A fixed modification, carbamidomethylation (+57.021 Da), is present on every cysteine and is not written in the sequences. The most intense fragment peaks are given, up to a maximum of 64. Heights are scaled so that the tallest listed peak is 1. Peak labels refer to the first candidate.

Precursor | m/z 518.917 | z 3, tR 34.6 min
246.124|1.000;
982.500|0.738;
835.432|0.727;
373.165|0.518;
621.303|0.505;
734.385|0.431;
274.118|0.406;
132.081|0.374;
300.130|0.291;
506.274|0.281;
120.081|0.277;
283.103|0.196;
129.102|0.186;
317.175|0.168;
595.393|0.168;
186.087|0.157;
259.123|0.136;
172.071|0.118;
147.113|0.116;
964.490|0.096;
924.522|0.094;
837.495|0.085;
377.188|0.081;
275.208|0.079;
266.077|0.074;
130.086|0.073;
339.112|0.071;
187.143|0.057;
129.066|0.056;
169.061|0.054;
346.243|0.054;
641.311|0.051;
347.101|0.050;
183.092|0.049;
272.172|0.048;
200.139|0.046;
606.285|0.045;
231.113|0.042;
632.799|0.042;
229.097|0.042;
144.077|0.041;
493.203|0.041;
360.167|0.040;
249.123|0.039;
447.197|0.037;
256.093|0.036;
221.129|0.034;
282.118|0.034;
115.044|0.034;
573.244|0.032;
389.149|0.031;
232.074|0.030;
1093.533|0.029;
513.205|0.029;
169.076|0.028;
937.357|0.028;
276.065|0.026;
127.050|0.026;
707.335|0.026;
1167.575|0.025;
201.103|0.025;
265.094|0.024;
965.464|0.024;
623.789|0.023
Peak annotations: 147.113 y1; 275.208 y2; 346.243 y3; 506.274 y4; 621.303 y5; 734.385 y6; 835.432 y7; 982.500 y8; 1167.575 y10; 641.311 y11^2; 274.118 b2; 573.244 b5; 129.102 y1-H2O; 130.086 y1-NH3; 964.490 y8-H2O; 965.464 y8-NH3; 1093.533 y9-NH3; 632.799 y11-NH3^2; 246.124 a2; 360.167 a3; 144.077 internal NG-CO; 172.071 internal NG; 186.087 internal GQ; 200.139 internal AK; 221.129 internal FT-CO; 231.113 internal FT-H2O; 232.074 internal CA; 249.123 internal FT; 276.065 internal DC; 300.130 internal NGQ; 347.101 internal DCA; 389.149 internal IDC; 447.197 internal NGQF; 120.081 immonium F
Proposed peptide: SWNGQFTIDCAKK
Assignment confidence: 99%
PTMs: only the fixed ones
Theoretical neutral mass: 1553.7297 Da
Explained intensity: 70%
Bond coverage: 10 of 12
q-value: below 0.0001
From protein: Peptidase A1 domain-containing protein (SMACR_03712, A0A8S8ZYK3)
Order not fixed by the main ion series: S1-W2, G4-Q5

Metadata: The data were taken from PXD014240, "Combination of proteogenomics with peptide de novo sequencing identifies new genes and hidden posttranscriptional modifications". Species: Sordaria macrospora. Protein digestion was performed with trypsin.